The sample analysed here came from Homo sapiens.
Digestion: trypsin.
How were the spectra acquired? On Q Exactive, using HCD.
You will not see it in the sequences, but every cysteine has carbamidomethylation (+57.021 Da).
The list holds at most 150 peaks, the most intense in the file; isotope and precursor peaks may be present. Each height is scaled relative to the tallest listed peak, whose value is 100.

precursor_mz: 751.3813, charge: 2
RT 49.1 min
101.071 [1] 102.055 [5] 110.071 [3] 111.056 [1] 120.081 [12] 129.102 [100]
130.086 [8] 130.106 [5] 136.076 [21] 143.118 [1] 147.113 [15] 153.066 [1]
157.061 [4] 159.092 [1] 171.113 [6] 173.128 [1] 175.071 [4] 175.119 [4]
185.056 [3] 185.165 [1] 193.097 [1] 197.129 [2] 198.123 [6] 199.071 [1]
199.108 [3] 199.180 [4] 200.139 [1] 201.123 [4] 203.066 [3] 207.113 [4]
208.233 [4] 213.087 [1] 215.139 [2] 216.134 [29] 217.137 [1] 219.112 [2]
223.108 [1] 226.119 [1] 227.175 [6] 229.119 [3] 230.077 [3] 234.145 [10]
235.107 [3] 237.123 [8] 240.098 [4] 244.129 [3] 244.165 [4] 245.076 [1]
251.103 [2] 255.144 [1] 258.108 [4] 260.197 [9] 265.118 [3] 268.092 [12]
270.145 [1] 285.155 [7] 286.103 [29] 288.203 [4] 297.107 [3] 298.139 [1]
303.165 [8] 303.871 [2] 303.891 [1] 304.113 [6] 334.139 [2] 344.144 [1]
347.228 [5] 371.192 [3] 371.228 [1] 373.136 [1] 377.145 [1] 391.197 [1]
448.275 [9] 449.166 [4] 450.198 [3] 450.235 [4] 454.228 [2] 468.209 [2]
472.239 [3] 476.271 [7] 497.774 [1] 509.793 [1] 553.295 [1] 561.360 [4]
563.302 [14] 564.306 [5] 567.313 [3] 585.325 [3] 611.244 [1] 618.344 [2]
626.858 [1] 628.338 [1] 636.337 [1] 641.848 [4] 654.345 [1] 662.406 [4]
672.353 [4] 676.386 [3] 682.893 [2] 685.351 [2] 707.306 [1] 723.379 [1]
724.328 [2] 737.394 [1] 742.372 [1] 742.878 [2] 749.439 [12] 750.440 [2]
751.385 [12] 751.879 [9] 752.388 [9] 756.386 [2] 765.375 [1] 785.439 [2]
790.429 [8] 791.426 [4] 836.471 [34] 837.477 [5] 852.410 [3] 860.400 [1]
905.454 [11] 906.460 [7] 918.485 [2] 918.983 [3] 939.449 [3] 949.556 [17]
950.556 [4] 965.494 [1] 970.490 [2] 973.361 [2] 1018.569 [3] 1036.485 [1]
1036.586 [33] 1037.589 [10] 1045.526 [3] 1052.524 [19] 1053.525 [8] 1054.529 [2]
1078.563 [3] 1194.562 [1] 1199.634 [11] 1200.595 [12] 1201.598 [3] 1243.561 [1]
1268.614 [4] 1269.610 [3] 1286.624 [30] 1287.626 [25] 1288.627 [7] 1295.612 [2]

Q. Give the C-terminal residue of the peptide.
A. The residue is lysine (K).

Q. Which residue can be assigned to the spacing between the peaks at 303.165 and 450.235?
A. The difference is 147.070, which corresponds to phenylalanine (F), residue mass 147.068.

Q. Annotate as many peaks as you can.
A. 147.113: y1 +K, 260.197: y2 +L, 476.271: y4 +SE, 563.302: y5 +S, 676.386: y6 +I, 790.429: y7 +N, 905.454: y8 +D, 1052.524: y9 +F, 1286.624: y11 +SF, 216.134: b2 +SK, 303.165: b3 +S, 450.235: b4 +F, 939.449: b8, 129.102: y1-H2O, 130.086: y1-NH3, 371.228: y3-H2O, 1268.614: y11-H2O, 198.123: b2-H2O, 199.108: b2-NH3, 285.155: b3-H2O, 742.372: precursor-H2O^2, 286.103: internal-SSE-H2O, 304.113: internal-SSE, 377.145: internal-FDN, 102.055: imm E, 120.081: imm F, 130.106: y1-H2O iso1, 217.137: b2 iso1, 564.306: y5 iso1, 742.878: precursor-H2O^2 iso1, 791.426: y7 iso1, 906.460: y8 iso1, 1053.525: y9 iso1, 1054.529: y9 iso2, 1269.610: y11-H2O iso1, 1287.626: y11 iso1, 1288.627: y11 iso2

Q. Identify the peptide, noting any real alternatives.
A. SKSFFDNISSELK
ID confidence: 0.99

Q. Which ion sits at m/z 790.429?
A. The peak at m/z 790.429 is assigned to y7, which represents the last 7 residues (NISSELK), charge 1+.